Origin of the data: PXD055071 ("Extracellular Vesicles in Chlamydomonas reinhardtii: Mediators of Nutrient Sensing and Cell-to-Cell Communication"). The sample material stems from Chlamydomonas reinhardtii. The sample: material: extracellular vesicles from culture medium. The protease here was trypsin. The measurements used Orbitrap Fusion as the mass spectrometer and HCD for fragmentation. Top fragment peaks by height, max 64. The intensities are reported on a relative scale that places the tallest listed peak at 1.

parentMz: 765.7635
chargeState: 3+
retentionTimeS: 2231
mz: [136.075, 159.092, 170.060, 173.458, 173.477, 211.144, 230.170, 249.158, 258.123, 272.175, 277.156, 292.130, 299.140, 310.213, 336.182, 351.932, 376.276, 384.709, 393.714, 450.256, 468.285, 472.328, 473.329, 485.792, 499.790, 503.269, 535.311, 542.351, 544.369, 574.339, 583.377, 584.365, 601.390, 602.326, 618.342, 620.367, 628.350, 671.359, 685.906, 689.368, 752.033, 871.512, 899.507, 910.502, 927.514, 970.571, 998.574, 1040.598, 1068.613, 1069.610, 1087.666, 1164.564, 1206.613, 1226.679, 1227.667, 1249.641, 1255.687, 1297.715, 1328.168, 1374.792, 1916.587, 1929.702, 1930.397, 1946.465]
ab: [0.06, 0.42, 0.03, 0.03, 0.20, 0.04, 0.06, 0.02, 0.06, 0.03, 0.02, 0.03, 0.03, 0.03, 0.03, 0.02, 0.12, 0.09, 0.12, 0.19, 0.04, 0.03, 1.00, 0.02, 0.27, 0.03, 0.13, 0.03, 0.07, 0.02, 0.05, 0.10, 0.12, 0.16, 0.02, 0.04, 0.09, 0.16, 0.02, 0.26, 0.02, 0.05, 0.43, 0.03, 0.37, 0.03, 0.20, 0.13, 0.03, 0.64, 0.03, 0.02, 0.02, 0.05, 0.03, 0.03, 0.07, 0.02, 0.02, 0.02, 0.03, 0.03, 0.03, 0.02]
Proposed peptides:
* (tmt)-N(deam)SAVSPLVAWIYYQPK(tmt) (prob. 98%)
Modified residues: a TMT 6/10/11-plex tag on the N-terminus, deamidation on N1 and a TMT 6/10/11-plex tag on K16
Theoretical neutral mass: 2294.2717 Da
Share of listed intensity explained: 69%
Bond coverage: 10 of 15
Protein match: Flagellar associated protein (CHLRE_02g081050v5, A0A2K3E0J7)
Order not fixed by the main ion series: N1-A3, V4-S5, P6-L7
Annotated peaks: 136.08 -> Imm-Y | 159.09 -> Imm-W | 211.14 -> int PL | 230.17 -> tag ion | 249.16 -> int IY-CO | 258.12 -> int AW | 277.16 -> int IY | 292.13 -> int YQ | 310.21 -> int PLV | 376.28 -> y1+ | 473.33 -> y2+ | 503.27 -> b3+ | 583.38 -> y3-H2O+ | 584.37 -> y3-NH3+ | 601.39 -> y3+ | 671.36 -> b5-H2O+ | 689.37 -> b5+ | 871.51 -> a7+ | 899.51 -> b7+ | 927.51 -> y5+ | 970.57 -> a8+ | 998.57 -> b8+ | 1040.60 -> y6+ | 1069.61 -> b9+ | 1226.68 -> y7+ | 1255.69 -> b10+ | 1297.72 -> y8+